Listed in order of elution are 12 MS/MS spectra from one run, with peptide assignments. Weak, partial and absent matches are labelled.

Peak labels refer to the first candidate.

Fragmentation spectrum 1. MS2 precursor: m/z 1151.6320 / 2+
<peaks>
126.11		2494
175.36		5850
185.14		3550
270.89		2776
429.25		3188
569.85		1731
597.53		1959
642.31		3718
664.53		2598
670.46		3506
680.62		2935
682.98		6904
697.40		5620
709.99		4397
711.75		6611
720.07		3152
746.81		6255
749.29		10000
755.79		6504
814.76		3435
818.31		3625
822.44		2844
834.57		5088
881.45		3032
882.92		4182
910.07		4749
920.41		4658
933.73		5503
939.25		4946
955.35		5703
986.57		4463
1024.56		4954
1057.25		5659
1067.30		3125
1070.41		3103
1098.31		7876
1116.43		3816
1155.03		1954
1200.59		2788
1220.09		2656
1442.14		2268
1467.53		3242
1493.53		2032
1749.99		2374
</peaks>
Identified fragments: no assignments
Peptide: none found

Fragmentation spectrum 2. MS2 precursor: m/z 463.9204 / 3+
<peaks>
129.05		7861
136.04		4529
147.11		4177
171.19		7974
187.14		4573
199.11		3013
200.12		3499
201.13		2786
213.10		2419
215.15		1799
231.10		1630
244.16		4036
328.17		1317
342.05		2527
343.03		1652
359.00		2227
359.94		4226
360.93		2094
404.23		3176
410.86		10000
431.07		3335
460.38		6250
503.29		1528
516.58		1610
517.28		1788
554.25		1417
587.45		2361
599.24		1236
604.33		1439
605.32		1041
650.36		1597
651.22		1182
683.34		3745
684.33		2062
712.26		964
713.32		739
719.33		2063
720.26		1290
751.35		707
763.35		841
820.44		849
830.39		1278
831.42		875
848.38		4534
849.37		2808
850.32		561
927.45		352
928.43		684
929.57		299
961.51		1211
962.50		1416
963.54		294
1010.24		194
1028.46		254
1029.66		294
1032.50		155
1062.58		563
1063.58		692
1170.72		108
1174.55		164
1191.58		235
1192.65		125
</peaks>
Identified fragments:
- 147.11: y1
- 404.23: y3
- 503.29: y4
- 604.33: y5
- 719.33: y6
- 359.94: y6++
- 848.38: y7
- 961.51: y8
- 1062.58: y9
- 1191.58: y10
- 431.07: y11+++
- 199.11: b2
- 328.17: b3
- 215.15: b4++
- 129.05: y1-H2O
- 830.39: y7-H2O
- 171.19: a2
- 831.42: y7-H2O isotope
- 849.37: y7 isotope
- 1192.65: y10 isotope
Peptide: VVETIEDTVKEK
Conf.: 0.99
Next best: -
Elemental formula: C60H104N14O23 | Cleavages seen: 10 of 11 | Order not shown by the fragments: K10-E11

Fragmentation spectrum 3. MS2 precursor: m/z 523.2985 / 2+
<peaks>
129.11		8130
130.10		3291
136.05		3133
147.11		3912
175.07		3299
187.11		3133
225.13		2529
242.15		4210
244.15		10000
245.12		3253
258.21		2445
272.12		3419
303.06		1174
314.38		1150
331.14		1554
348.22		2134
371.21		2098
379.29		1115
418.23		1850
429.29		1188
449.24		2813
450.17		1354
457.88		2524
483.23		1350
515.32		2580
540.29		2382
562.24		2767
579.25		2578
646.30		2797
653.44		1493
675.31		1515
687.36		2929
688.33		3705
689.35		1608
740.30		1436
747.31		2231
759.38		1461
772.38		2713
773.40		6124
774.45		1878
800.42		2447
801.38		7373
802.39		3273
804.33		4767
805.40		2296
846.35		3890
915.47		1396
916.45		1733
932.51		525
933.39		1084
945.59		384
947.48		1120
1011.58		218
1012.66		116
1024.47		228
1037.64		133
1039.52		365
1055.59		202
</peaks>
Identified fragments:
- 147.11: y1
- 348.22: y3
- 449.24: y4
- 562.24: y5
- 675.31: y6
- 804.33: y7
- 932.51: y8
- 242.15: b2
- 371.21: b3
- 129.11: y1-H2O
- 331.14: y3-NH3
- 915.47: y8-NH3
- 457.88: y8-H2O++
- 225.13: b2-NH3
- 579.25: b5-H2O
- 805.40: y7 isotope
Peptide: LQEILTNSK
Conf.: 0.98
Next best: -
Elemental formula: C45H80N12O16 | Cleavages seen: 7 of 8 | Order not shown by the fragments: N7-S8

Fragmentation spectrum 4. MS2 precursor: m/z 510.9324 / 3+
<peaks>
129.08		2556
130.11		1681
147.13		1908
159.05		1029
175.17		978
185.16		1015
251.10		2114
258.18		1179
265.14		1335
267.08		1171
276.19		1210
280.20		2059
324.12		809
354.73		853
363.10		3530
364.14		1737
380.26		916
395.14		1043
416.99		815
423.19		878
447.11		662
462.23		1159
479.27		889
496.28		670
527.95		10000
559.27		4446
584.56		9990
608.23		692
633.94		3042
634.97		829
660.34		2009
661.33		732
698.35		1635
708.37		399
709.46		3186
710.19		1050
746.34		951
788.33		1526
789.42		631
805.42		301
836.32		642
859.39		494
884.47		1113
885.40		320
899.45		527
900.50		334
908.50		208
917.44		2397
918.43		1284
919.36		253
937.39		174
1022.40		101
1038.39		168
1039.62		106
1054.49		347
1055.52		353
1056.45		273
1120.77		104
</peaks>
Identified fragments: no assignments
Peptide: unknown

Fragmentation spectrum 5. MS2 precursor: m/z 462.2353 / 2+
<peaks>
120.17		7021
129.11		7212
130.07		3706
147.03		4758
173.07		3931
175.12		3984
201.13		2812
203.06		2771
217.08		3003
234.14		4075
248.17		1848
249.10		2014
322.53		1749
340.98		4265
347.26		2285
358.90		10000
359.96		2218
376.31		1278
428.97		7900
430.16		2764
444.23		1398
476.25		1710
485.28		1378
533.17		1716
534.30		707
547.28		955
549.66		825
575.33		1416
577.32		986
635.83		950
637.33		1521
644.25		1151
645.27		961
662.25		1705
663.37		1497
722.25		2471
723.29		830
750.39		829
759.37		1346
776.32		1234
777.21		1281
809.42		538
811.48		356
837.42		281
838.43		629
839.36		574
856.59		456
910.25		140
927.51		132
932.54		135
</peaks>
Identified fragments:
- 147.03: y1
- 347.26: y3
- 533.17: y4
- 662.25: y5
- 776.32: y6
- 577.32: b4
- 777.21: b6
- 129.11: y1-H2O
- 217.08: y2-NH3
- 644.25: y5-H2O
- 234.14: y2 or a2
- 759.37: b6-H2O or y6-NH3
- 534.30: y4 isotope
Peptide: FNEWLSK
Conf.: 0.95
Next best: -
Elemental formula: C44H62N10O12 | Cleavages seen: 5 of 6 | Order not shown by the fragments: L5-S6

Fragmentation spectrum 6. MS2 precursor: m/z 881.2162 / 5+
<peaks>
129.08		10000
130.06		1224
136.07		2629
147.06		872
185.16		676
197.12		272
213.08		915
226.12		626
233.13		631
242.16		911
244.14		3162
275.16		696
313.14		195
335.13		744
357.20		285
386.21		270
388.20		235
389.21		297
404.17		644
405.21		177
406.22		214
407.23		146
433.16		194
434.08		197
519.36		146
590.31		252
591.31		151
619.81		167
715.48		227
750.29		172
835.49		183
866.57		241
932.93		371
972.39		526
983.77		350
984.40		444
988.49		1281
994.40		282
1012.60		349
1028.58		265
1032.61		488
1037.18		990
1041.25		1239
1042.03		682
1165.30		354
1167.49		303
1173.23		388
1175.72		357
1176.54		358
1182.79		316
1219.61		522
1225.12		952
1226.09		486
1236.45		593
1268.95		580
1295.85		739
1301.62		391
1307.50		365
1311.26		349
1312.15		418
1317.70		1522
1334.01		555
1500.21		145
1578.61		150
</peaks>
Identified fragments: no assignments
Peptide: unassigned

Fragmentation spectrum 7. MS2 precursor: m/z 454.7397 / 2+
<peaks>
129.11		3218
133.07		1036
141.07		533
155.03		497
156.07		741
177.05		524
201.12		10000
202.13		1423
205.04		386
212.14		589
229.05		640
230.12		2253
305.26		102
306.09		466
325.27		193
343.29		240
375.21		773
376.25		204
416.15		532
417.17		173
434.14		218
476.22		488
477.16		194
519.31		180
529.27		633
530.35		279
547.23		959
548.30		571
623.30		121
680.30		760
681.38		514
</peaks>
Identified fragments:
- 375.21: y3
- 476.22: y4
- 680.30: y6
- 201.12: a2
- 376.25: y3 isotope
- 477.16: y4 isotope
Peptide: DIGFTKLD
Conf.: 0.80
Next best: -

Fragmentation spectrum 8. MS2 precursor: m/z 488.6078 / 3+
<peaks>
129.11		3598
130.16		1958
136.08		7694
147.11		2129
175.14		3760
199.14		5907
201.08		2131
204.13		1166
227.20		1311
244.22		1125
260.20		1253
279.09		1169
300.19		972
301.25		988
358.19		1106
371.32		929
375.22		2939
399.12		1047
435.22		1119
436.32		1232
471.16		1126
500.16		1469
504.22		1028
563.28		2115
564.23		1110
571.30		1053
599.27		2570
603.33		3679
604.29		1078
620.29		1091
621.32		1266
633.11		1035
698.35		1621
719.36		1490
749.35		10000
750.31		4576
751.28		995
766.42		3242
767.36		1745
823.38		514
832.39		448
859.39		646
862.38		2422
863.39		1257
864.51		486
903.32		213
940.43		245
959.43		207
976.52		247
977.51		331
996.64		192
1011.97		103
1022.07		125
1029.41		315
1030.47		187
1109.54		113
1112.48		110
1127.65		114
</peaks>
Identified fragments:
- 175.14: y1
- 375.22: y3
- 603.33: y5
- 766.42: y6
- 371.32: b3
- 500.16: b4
- 599.27: b5
- 300.19: b5++
- 698.35: b6
- 976.52: b8
- 358.19: y3-NH3
- 749.35: y6-NH3
- 959.43: b8-NH3
- 571.30: a5
- 136.08: Y immonium
- 604.29: y5 isotope
- 750.31: y6-NH3 isotope
- 767.36: y6 isotope
Peptide: KIEEVVYDLSIR
Conf.: 0.98
Next best: -
Elemental formula: C66H110N16O21 | Cleavages seen: 8 of 11 | Order not shown by the fragments: K1-E3, S10-I11

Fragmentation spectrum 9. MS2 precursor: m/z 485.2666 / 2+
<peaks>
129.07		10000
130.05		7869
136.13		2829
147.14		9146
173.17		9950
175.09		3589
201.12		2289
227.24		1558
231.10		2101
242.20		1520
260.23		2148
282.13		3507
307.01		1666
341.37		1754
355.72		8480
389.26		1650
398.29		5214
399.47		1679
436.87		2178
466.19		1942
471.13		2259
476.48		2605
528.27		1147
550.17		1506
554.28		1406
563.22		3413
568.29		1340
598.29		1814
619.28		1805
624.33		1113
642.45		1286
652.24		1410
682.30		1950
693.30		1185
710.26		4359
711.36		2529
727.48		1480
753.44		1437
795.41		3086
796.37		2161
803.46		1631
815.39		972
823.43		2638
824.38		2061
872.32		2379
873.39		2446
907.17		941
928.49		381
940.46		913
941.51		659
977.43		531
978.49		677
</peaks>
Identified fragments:
- 147.14: y1
- 260.23: y2
- 389.26: y3
- 710.26: b6
- 823.43: b7
- 129.07: y1-H2O
- 242.20: y2-H2O
- 563.22: b5-H2O
- 231.10: a2
- 693.30: b6-NH3 or y6-H2O
- 476.48: p-H2O++
Peptide: EEPPKEIK
Conf.: 0.75
Next best: -

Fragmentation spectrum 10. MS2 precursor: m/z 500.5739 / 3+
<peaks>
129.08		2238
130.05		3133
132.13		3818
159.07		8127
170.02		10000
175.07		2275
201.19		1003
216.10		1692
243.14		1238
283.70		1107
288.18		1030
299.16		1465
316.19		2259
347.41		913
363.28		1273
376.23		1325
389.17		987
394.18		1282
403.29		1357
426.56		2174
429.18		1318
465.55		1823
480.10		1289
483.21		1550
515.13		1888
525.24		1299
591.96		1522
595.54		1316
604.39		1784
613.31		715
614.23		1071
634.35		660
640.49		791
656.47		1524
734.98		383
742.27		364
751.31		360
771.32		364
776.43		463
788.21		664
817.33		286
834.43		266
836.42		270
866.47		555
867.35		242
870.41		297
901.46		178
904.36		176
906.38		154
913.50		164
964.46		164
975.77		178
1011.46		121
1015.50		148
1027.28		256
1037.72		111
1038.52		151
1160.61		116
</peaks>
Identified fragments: no assignments
Peptide: not identified

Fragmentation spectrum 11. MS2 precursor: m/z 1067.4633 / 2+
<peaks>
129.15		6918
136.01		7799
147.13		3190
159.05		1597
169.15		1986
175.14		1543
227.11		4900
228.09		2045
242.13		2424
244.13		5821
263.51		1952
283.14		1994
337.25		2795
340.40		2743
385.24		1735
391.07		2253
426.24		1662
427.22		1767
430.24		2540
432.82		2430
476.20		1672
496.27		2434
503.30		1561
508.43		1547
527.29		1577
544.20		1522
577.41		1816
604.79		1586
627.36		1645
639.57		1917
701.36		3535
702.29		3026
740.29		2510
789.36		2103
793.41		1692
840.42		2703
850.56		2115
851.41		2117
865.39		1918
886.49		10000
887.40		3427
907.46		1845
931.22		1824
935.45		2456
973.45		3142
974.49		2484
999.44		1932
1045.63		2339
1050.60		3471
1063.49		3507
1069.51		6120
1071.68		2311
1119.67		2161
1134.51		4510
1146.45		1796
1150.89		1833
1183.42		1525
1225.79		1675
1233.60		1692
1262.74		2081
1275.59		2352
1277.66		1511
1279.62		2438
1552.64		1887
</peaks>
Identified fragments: no assignments
Peptide: unidentified

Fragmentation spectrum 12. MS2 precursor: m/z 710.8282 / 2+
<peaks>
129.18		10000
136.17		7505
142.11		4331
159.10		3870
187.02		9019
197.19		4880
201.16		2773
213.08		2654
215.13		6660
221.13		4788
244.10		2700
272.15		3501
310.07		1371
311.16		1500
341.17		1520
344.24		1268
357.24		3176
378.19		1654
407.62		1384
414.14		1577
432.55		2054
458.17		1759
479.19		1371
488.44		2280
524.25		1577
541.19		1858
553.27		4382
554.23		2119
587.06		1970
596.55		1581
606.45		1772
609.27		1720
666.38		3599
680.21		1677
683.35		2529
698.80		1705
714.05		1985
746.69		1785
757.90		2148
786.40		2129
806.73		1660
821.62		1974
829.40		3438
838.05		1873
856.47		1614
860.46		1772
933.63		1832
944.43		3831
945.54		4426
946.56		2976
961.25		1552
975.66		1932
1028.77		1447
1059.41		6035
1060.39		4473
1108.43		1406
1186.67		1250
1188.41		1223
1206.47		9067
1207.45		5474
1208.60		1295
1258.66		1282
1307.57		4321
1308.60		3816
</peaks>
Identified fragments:
- 553.27: y5
- 666.38: y6
- 829.40: y7
- 944.43: y8
- 1059.41: y9
- 1206.47: y10
- 1307.57: y11
- 215.13: b2
- 129.18: y1-H2O
- 197.19: b2-H2O
- 344.24: b3-H2O
- 187.02: a2
- 136.17: Y immonium
- 554.23: y5 isotope
- 1060.39: y9 isotope
- 1207.45: y10 isotope
- 1308.60: y11 isotope
Peptide: ITFDDYITCCVK
Conf.: 0.99
Next best: -
Elemental formula: C63H97N13O20S2 | Cleavages seen: 7 of 11 | Order not shown by the fragments: T8-K12

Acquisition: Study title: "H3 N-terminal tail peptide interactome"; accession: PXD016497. The sample was prepared from Xenopus laevis. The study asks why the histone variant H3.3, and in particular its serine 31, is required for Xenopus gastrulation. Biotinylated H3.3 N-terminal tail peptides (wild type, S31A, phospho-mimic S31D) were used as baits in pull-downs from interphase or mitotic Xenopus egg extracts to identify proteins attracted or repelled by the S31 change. The sample: material: egg extract; extract: biotinylated H3.3 N-terminal tail peptide pull-down, streptavidin beads. Proteins were proteolysed with trypsin. Acquisition details: instrument Orbitrap Fusion, fragmentation HCD. Fragment masses are of low resolution, good to about 0.5 m/z.